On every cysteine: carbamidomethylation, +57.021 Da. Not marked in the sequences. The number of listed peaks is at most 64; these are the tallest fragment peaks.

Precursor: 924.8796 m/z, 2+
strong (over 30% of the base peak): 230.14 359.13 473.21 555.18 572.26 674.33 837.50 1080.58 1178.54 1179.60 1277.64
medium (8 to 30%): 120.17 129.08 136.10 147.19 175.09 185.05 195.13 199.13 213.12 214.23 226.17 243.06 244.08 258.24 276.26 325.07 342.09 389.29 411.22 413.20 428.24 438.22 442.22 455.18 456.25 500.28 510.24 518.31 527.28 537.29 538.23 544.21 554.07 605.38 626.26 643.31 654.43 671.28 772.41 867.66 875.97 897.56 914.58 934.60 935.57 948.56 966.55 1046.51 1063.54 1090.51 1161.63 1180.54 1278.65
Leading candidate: DNENVVNEYS(ph)SELEK, 90%; or DNENVVNEYSS(ph)ELEK, 5%
These differ only in where the modification sits.
PTMs: phosphorylation on S10
Mass error: -0.9 ppm
Backbone bonds with an ion: 13 of 14
Taxon: Homo sapiens
Precursor neutral mass: 1847.745 Da
Interpreted peaks (top candidate):
- 129.08: y(1)-H2O+
- 136.10: imm. Y
- 147.19: y(1)+
- 213.12: b(2)-NH3+
- 230.14: b(2)+
- 258.24: y(2)-H2O+
- 276.26: y(2)+
- 342.09: b(3)-NH3+
- 359.13: b(3)+
- 389.29: y(3)+
- 455.18: b(4)-H2O+
- 456.25: b(4)-NH3+
- 473.21: b(4)+
- 518.31: y(4)+
- 544.21: a(5)+
- 555.18: b(5)-NH3+
- 572.26: b(5)+
- 605.38: y(5)+
- 643.31: a(6)+
- 654.43: b(6)-NH3+
- 671.28: b(6)+
- 674.33: y(6)-H3PO4+
- 772.41: y(6)+
- 837.50: y(7)-H3PO4+
- 867.66: y(14)++
- 875.97: p-H3PO4++
- 914.58: b(8)+
- 935.57: y(7)+
- 966.55: y(8)-H3PO4+
- 1046.51: y(8)-H2O+
- 1080.58: y(9)-H3PO4+
- 1178.54: y(9)+
- 1179.60: y(10)-H3PO4+
- 1180.54: y(10)-H3PO4+ isotope
- 1277.64: y(10)+

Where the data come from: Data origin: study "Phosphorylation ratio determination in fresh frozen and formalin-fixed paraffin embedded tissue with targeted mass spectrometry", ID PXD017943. Organism(s): Homo sapiens. Sample conditions: material: formalin-fixed paraffin-embedded brain tissue; clinical group: glioblastoma multiforme. MS used: Orbitrap Fusion Lumos. MS2 resolution: low (0.5 m/z tolerance).